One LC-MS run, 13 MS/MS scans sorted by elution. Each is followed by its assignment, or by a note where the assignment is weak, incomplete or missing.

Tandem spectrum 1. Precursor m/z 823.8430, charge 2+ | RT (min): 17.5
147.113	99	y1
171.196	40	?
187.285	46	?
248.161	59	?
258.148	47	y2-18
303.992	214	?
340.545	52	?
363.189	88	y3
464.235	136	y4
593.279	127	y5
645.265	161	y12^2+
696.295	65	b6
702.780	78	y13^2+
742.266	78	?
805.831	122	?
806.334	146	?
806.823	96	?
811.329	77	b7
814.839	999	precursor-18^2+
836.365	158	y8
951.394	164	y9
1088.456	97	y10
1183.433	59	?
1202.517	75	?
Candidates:
* ELN[Deamidated]SNHDGADETSEK, fairly confident, 90%
* ELNSN[Deamidated]HDGADETSEK, doubtful, 5%
PTMs: deamidation on N3; Chemical formula: C64H99N19O32; Share of listed intensity explained: 70%; Backbone bonds with an ion: 9 of 14; Protein match: SET nuclear proto-onco (SET, A0AAA9SKE5)

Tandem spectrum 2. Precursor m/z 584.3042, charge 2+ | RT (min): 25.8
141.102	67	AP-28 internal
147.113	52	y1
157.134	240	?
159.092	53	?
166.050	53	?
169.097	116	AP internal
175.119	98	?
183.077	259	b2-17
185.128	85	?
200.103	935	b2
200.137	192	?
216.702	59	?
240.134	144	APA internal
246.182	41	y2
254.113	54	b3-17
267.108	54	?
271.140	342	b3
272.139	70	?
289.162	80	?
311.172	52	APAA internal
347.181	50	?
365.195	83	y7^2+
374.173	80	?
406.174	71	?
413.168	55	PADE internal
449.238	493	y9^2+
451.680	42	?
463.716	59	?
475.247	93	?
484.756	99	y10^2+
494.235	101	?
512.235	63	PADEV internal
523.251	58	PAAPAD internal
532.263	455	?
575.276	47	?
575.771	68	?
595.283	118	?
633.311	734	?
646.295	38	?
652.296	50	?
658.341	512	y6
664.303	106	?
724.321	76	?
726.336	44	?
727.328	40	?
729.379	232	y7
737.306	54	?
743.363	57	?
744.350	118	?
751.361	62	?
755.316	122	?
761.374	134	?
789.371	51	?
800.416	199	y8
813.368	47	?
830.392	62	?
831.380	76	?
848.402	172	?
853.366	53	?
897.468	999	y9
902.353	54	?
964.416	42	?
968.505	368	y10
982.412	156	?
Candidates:
* AQAPAAPADEVK, confident, 99%
PTMs: none; Chemical formula: C50H82N14O18; Share of listed intensity explained: 54%; Backbone bonds with an ion: 7 of 11; Protein match: Brain acid soluble protein 1 (BASP1, P80724)

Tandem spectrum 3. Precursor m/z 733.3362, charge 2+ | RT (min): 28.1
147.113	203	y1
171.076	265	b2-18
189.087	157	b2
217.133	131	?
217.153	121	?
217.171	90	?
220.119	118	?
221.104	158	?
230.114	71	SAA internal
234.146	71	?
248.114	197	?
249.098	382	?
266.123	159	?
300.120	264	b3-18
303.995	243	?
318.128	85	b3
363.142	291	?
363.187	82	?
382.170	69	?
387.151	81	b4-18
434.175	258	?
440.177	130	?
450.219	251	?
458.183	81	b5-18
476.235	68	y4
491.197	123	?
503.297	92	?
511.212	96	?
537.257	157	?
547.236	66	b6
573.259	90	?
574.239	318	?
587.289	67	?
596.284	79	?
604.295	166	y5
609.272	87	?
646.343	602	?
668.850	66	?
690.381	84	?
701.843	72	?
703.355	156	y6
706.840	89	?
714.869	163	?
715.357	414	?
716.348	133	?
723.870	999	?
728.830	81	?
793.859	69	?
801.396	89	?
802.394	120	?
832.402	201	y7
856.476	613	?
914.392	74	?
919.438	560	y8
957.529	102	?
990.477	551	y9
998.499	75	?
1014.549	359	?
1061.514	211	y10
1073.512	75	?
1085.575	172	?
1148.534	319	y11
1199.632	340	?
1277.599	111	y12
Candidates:
* STESAASEVQEEAK, confident, 99%
PTMs: none; Chemical formula: C58H96N16O28; Share of listed intensity explained: 29%; Backbone bonds with an ion: 10 of 13; Protein match: A-kinase anchoring protein 12 (AKAP12, A0A3Q1MSB2)

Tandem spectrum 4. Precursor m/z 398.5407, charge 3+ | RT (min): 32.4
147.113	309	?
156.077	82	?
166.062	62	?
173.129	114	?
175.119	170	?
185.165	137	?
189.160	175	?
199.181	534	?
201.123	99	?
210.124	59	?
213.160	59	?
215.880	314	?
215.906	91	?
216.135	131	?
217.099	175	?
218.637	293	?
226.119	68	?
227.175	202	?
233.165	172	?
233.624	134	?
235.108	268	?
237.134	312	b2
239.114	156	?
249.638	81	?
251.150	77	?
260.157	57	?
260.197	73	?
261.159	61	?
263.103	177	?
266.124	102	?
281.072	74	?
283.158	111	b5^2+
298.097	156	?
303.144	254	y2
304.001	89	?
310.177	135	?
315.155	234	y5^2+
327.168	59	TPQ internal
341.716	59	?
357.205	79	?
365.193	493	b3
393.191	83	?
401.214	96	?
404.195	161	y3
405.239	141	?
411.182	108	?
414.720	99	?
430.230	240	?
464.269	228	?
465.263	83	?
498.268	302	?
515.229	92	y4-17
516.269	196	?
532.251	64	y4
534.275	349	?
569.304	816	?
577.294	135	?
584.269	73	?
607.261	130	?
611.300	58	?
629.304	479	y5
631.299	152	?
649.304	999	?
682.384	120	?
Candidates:
* VHQVTPQTHF, confident, 99%
PTMs: none; Chemical formula: C54H80N16O15; Share of listed intensity explained: 19%; Backbone bonds with an ion: 6 of 9; Protein match: PITH domain-containing protein 1 (PITHD1, A5PK88)

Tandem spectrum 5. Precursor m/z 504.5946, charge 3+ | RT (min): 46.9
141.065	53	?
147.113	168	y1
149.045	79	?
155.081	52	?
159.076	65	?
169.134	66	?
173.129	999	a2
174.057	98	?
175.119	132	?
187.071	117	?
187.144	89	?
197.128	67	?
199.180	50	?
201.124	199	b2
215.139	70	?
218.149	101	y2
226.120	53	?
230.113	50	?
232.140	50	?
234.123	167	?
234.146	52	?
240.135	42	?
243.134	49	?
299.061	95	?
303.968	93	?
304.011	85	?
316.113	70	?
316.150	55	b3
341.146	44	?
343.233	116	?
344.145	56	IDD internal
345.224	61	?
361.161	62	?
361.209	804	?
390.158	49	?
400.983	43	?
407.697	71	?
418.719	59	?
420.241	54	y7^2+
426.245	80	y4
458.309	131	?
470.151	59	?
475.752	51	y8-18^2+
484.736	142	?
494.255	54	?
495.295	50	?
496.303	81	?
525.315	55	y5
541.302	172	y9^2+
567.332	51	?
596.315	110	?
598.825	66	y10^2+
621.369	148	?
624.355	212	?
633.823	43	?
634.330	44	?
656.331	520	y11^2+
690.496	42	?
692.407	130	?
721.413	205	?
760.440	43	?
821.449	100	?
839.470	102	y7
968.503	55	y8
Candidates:
* SIDDLEEK[Carbamidomethyl]VAHAK, leaning, 70%

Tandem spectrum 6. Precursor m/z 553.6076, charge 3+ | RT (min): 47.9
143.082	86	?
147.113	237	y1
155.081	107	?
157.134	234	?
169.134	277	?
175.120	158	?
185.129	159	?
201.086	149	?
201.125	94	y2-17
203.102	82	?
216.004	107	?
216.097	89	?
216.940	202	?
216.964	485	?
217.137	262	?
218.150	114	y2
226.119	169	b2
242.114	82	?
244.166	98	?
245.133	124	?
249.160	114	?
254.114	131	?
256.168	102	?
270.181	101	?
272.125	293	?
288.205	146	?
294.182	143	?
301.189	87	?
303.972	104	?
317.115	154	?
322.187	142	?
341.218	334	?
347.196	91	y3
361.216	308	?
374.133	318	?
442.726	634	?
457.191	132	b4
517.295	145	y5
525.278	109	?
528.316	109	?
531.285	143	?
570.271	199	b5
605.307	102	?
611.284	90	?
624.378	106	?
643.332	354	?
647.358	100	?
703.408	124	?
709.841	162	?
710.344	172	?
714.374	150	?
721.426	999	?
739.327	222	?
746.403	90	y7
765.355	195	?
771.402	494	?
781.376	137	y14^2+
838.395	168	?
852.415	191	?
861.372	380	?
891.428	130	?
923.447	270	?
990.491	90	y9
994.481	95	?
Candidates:
* PQAC[Carbamidomethyl]LVDETQAVEAK, fairly confident, 90%
PTMs: carbamidomethylation on C4; Chemical formula: C69H115N19O26S; Share of listed intensity explained: 12%; Backbone bonds with an ion: 10 of 14; Protein match: A-kinase anchoring protein 12 (AKAP12, A0A3Q1MSB2)

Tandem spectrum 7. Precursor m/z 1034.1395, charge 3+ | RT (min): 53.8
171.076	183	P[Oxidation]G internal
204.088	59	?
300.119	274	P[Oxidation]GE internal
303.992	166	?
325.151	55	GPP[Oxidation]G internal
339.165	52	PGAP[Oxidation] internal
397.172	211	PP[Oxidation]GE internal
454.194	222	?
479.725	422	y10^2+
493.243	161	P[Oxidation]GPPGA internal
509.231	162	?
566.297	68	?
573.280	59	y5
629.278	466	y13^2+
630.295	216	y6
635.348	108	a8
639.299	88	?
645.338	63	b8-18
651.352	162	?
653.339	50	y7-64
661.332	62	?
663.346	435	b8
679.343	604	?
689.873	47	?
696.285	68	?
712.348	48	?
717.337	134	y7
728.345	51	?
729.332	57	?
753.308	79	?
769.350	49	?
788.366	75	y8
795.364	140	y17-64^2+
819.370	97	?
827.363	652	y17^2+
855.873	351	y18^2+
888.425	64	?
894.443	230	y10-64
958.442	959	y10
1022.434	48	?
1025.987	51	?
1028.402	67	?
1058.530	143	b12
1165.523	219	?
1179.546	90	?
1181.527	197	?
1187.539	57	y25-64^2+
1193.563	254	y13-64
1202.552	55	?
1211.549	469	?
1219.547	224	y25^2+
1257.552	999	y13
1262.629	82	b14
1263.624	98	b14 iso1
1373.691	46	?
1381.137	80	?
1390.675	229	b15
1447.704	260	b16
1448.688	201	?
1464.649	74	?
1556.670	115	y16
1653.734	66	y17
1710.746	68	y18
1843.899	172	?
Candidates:
* GLP[Oxidation]GPPGAP[Oxidation]GPQGFQGPP[Oxidation]GEP[Oxidation]GEP[Oxidation]GASGPM[Oxidation]GPR, doubtful, 20%
* GLP[Oxidation]GPP[Oxidation]GAPGPQGFQGPP[Oxidation]GEP[Oxidation]GEP[Oxidation]GASGP[Oxidation]MGPR, doubtful, 5%

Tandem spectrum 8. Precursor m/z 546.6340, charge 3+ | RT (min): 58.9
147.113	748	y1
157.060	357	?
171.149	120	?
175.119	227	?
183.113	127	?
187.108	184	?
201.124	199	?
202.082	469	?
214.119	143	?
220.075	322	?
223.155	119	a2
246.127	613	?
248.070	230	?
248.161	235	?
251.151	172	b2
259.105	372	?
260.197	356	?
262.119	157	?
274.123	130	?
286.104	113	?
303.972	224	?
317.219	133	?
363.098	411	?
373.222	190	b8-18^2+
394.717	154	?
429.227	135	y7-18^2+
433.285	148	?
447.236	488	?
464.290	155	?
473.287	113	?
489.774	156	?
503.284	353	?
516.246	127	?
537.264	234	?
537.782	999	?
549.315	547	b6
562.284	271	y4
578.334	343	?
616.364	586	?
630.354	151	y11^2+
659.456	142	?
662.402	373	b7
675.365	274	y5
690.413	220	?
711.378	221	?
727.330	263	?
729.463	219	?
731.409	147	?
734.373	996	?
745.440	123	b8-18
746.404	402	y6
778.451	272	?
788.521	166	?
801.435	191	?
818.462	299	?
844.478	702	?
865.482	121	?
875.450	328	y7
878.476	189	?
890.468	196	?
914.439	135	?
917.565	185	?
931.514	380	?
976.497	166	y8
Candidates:
* HLAGLGLTEAIDK[Carboxymethyl]NK, tentative, 60%
* HLAGLGLTEAIDKNK[Carboxymethyl], doubtful, 10%

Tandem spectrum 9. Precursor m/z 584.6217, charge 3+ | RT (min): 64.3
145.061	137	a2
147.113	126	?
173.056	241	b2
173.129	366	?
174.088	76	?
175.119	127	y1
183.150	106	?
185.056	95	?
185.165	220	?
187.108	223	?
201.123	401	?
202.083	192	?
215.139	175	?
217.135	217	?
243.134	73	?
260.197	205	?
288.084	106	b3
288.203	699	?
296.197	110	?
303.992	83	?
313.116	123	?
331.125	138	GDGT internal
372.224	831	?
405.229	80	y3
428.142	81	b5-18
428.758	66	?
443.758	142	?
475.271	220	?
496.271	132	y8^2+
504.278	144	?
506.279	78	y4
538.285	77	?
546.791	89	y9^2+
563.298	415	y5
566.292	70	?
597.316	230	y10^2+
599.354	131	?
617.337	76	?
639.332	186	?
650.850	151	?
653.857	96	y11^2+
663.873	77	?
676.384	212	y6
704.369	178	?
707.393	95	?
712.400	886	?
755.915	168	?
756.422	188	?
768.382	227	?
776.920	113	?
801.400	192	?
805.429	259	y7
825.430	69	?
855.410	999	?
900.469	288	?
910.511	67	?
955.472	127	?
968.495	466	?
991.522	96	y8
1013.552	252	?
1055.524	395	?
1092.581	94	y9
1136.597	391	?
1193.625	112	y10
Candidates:
* DGDGTITTK[Carboxymethyl]ELGTVMR, leaning, 75%

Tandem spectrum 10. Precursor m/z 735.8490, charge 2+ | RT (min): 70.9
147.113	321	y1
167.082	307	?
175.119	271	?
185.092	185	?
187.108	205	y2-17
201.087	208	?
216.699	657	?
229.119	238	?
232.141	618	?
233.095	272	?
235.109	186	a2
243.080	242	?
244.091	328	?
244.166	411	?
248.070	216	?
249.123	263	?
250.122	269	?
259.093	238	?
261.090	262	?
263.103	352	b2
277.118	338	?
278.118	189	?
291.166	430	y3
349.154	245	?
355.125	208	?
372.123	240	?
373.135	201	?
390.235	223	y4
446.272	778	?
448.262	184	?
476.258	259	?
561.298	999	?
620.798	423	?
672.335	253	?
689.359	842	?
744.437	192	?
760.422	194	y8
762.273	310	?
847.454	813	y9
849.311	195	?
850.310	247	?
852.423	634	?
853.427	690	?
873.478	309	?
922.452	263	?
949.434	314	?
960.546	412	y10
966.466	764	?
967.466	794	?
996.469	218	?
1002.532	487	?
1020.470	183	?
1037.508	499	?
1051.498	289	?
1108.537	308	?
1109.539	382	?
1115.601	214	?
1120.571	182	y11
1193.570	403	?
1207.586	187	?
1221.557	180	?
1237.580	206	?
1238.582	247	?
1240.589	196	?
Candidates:
* FDSC[Carbamidomethyl]LSDLAAVSGK via the M+1 peak, fairly confident, 90%
PTMs: carbamidomethylation on C4; Chemical formula: C62H100N16O23S; Share of listed intensity explained: 15%; Backbone bonds with an ion: 8 of 13; Protein match: Conserved oligomeric Golgi complex subunit 4 (COG4, Q3MHG0)

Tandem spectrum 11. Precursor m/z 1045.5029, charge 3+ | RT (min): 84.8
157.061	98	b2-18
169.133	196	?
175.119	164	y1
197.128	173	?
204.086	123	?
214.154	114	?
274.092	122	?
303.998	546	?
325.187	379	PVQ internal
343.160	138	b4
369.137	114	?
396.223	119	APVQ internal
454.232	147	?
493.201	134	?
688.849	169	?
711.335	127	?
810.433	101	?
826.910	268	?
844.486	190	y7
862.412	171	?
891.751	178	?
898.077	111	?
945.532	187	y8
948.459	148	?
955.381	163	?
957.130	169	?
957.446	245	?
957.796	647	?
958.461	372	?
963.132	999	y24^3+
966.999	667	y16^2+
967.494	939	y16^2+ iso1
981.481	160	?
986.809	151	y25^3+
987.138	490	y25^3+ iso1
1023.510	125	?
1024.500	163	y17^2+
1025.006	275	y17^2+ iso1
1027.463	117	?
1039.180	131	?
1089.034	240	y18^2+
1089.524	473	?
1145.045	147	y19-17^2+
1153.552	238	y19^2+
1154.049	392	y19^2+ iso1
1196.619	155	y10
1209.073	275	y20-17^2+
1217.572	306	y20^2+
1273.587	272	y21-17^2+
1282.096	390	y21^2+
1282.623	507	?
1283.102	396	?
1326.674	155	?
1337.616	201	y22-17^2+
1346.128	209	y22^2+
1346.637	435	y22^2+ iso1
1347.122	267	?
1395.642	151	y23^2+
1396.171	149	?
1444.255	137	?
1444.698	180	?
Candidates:
* SSAPVQEQEEDPLAYYENHTSQIEIVR via the M+2 peak, fairly confident, 90%
PTMs: none; Chemical formula: C135H206N36O50; Share of listed intensity explained: 53%; Backbone bonds with an ion: 14 of 26; Protein match: Inositol 1,4,5-trisphosphate-gated calcium channel ITPR3 (ITPR3, Q8WN95)

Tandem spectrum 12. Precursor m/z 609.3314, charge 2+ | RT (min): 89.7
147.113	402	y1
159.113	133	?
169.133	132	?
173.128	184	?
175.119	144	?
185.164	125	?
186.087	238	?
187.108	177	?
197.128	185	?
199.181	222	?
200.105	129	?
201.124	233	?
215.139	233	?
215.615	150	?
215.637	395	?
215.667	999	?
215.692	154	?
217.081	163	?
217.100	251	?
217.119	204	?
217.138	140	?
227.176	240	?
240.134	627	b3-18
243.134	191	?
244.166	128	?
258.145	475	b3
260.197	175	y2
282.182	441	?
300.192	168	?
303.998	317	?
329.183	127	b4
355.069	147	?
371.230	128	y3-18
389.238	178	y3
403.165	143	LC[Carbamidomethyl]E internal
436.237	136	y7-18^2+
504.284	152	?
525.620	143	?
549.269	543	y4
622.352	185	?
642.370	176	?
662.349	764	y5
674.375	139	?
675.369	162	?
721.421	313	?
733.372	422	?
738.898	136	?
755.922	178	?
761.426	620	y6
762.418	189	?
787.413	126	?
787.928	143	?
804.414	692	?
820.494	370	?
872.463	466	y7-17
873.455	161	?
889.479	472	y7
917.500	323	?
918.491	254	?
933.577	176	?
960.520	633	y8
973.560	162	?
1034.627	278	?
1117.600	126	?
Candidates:
* GSLAQVLC[Carbamidomethyl]ELK, confident, 99%
PTMs: carbamidomethylation on C8; Chemical formula: C52H92N14O17S; Share of listed intensity explained: 34%; Backbone bonds with an ion: 8 of 10; Protein match: Epoxide hydrolase 2 (EPHX2, F6QS88)

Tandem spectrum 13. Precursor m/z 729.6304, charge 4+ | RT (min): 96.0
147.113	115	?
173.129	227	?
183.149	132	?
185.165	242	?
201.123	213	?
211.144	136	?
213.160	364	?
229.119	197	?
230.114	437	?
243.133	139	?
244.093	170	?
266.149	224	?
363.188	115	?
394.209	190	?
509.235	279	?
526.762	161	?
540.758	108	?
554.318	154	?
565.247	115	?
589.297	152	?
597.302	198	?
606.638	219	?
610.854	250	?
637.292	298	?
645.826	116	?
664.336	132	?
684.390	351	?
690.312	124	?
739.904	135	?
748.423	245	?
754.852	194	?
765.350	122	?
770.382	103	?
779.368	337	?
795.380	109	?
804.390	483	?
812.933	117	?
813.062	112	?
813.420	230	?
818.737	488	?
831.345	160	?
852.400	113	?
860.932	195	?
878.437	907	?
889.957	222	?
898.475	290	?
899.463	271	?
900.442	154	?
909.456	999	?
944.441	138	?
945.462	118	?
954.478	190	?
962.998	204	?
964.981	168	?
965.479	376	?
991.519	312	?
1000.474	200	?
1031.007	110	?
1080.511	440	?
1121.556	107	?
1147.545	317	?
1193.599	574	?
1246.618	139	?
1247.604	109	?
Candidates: unidentified

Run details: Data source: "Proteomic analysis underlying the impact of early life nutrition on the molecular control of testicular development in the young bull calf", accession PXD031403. Taxonomy: Bos taurus. Conditions of this sample: material: testes parenchyma. Protease: trypsin. Instrument used: Q Exactive. Fragmentation used: HCD.